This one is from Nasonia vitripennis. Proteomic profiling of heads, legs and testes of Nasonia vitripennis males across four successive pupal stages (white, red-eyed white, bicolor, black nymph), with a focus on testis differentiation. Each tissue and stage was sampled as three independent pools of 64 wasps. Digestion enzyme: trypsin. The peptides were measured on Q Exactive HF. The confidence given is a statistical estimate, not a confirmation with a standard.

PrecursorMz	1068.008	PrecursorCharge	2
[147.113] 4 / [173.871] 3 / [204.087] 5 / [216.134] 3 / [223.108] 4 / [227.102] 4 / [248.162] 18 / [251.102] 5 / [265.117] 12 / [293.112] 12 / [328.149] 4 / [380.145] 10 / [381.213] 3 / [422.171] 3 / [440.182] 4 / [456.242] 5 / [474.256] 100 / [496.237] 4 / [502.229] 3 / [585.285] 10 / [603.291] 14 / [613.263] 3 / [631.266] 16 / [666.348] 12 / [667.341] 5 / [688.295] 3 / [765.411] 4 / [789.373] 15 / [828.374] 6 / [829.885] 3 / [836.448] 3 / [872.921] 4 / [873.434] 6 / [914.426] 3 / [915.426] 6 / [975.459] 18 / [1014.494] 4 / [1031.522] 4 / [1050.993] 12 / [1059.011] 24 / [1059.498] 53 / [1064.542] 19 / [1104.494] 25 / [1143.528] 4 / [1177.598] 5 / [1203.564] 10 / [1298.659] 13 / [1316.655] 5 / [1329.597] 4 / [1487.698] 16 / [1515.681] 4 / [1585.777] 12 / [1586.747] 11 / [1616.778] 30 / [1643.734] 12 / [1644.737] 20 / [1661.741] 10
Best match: QFDKEGNLVEWWEPETK - 0.99
Modified residues: none; Calculated mass: 2134.0007 Da; Bond coverage: 12 of 16; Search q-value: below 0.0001; Organism: Nasonia vitripennis; Neutral mass: 2134.001 Da; Residues whose order the peaks leave open: Q1-D3, G6-N7, P14-E15
Assignments:
147.113 y1
248.162 y2
474.256 y4
603.291 y5
789.373 y6
975.459 y7
1104.494 y8
1203.564 y9
1316.655 y10
1487.698 y12
1616.778 y13
872.921 y14 2+
1031.522 b9
1661.741 b13
456.242 y4-H2O
585.285 y5-H2O
1298.659 y10-H2O
502.229 b4-NH3
631.266 b5-NH3
688.295 b6-NH3
914.426 b8-H2O
915.426 b8-NH3
1014.494 b9-NH3
1143.528 b10-NH3
1329.597 b11-NH3
1515.681 b12-NH3
1643.734 b13-H2O
1644.737 b13-NH3
1059.011 precursor-H2O 2+
1059.498 precursor-NH3 2+
227.102 internal EP
328.149 internal PET